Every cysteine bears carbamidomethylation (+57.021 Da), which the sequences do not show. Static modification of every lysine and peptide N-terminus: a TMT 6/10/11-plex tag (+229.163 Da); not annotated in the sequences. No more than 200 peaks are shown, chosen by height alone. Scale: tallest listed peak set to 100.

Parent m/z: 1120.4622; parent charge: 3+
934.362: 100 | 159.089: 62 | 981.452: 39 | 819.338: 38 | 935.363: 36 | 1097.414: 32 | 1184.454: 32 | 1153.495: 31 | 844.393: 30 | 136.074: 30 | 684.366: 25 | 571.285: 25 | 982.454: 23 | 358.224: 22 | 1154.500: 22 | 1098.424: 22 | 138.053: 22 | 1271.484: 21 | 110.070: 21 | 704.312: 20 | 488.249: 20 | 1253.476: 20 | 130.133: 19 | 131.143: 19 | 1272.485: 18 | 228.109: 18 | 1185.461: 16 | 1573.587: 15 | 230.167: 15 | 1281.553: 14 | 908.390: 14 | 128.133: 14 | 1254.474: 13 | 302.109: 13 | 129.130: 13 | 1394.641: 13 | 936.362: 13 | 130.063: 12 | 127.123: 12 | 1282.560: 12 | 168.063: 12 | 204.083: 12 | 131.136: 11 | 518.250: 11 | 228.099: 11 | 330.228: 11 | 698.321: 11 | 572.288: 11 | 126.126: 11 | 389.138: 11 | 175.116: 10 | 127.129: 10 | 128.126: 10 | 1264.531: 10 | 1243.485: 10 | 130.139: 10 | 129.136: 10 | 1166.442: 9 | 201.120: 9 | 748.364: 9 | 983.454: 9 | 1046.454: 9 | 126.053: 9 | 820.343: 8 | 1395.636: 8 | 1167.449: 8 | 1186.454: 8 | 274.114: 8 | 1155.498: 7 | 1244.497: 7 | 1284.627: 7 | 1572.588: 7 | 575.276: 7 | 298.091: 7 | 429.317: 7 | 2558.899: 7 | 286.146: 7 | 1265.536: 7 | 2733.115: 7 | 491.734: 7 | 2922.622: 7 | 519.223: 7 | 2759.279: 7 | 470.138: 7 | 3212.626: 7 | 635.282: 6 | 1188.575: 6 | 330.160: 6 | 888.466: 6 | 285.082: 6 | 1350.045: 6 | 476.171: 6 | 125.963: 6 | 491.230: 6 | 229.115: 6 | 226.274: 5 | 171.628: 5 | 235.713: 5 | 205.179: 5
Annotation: 175.116 is y1; 488.249 is y4; 635.282 is y5; 748.364 is y6; 908.390 is y7; 358.224 is b1; 518.250 is b2; 575.276 is b3; 704.312 is b4; 819.338 is b5; 934.362 is b6; 1097.414 is b7; 1184.454 is b8; 1271.484 is b9; 1572.588 is b11; 286.146 is y2-NH3; 571.285 is y5-CH4SO; 684.366 is y6-CH4SO; 844.393 is y7-CH4SO; 981.452 is y8-CH4SO; 1153.495 is y10-CH4SO; 1281.553 is y11-CH4SO; 1394.641 is y12-CH4SO; 1166.442 is b8-H2O; 1253.476 is b9-H2O; 330.228 is a1; 1243.485 is a9; 201.120 is internal DL-CO; 229.115 is internal DL; 274.114 is internal SW; 298.091 is internal HC; 302.109 is internal WD; 330.160 is internal DLT; 389.138 is internal SWD; 470.138 is internal GDHC; 476.171 is internal SSWD; 110.070 is imm. H; 136.074 is imm. Y; 159.089 is imm. W; 230.167 is cleaved tag; 126.126 is reporter; 127.123 is reporter; 127.129 is reporter; 128.126 is reporter; 128.133 is reporter; 129.130 is reporter; 129.136 is reporter; 130.133 is reporter; 130.139 is reporter; 131.136 is reporter; 131.143 is reporter; 572.288 is y5-CH4SO isotope; 820.343 is b5 isotope; 935.363 is b6 isotope; 936.362 is b6 2nd isotope; 982.454 is y8-CH4SO isotope; 983.454 is y8-CH4SO 2nd isotope; 1098.424 is b7 isotope; 1154.500 is y10-CH4SO isotope; 1155.498 is y10-CH4SO 2nd isotope; 1167.449 is b8-H2O isotope; 1185.461 is b8 isotope; 1186.454 is b8 2nd isotope; 1244.497 is a9 isotope; 1254.474 is b9-H2O isotope; 1272.485 is b9 isotope; 1282.560 is y11-CH4SO isotope; 1395.636 is y12-CH4SO isotope
Rank 1: QCGEDDYSSWDLTDLQGDHCIM(+15.99)GQQR - 99%
Chemical formula: C134[13C]4H208N39[15N]O52S3
Calculated monoisotopic mass: 3358.4128 Da
Precursor mass error: -14.3 ppm
Explained intensity: 81%
Bond coverage: 15 of 25
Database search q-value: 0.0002
Protein match: VPS10 domain-containing receptor SorCS2 (Sorcs2, Q9EPR5)
Position in protein: 648-673
Order taken from the database: W10-D11, L12-H19, G23-Q25

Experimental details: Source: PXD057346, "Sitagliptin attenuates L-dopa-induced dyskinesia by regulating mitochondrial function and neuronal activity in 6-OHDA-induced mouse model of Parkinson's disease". The sample was prepared from Mus musculus. Conditions of this sample: run type: fraction series; material: striatum; mixed conditions: vehicle + L-dopa and sitagliptin + L-dopa; fraction: fraction 03. The proteins had been digested by trypsin. Acquisition: HCD on Orbitrap Exploris 240.